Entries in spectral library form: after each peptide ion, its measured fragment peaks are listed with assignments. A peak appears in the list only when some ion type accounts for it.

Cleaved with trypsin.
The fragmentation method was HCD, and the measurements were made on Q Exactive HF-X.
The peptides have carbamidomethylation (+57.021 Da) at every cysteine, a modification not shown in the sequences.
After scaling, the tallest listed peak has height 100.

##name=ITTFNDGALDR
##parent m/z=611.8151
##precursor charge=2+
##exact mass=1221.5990
120.08:18 [immonium F]  175.12:31 [y1]
185.09:8 [int TT-H2O]  187.15:64 [a2]
197.13:33 [b2-H2O]  203.10:9 [int TT]
215.14:39 [b2]  221.13:48 [int TF-CO]
231.12:4 [int TF-H2O]  249.13:15 [int TF]
262.12:5 [int FN]  290.15:10 [y2]
298.18:39 [b3-H2O]  316.19:2 [b3]
377.15:3 [int FND]  403.23:13 [y3]
454.22:7 [y8 2+]  474.27:8 [y4]
478.20:4 [int TFND]  495.74:15 [y9-H2O 2+]
531.30:75 [y5]  646.32:41 [y6]
743.34:10 [y7-NH3]  760.37:100 [y7]
890.41:6 [y8-NH3]  907.44:65 [y8]
990.48:4 [y9-H2O]  1008.49:100 [y9]
1091.52:4 [y10-H2O]  1109.54:34 [y10]
How sure: confident

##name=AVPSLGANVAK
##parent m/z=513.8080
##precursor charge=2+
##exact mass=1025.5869
101.11:6 [immonium K]  129.10:100 [y1-H2O]
130.09:8 [y1-NH3]  143.12:26 [a2]
147.11:24 [y1]  171.12:10 [b2]
218.15:8 [y2]  268.17:6 [b3]
280.17:6 [y6 2+]  428.75:58 [y9 2+]
502.31:5 [y5]  559.33:21 [y6]
672.41:21 [y7]  759.45:33 [y8]
856.50:18 [y9]
How sure: confident

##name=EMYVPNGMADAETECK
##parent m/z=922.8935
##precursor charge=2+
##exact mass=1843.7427
129.10:2 [y1-H2O]  136.08:59 [immonium Y]
147.11:2 [y1]  212.11:5 [int PN]
233.10:17 [a2]  235.15:15 [int YV-CO]
243.08:5 [b2-H2O]  261.09:71 [b2]
263.14:3 [int YV]  269.13:4 [int PNG]
295.11:2 [int MY]  307.15:10 [y2]
400.17:3 [int PNGM]  406.15:33 [b3-H2O]
424.16:73 [b3]  436.19:3 [y3]
471.21:2 [int PNGMA]  495.23:8 [a4]
505.22:2 [b4-H2O]  523.23:7 [b4]
537.24:8 [y4]  586.24:4 [int PNGMAD]
652.78:4 [y12-H2O 2+]  653.27:5 [y12-NH3 2+]
661.78:29 [y12 2+]  666.29:5 [y5]
711.31:5 [y13 2+]  737.32:14 [y6]
852.35:8 [y7]  1054.43:3 [y9]
1111.45:10 [y10]  1225.50:6 [y11]
1304.54:5 [y12-H2O]  1305.53:8 [y12-NH3]
1322.55:100 [y12]  1421.62:4 [y13]
How sure: confident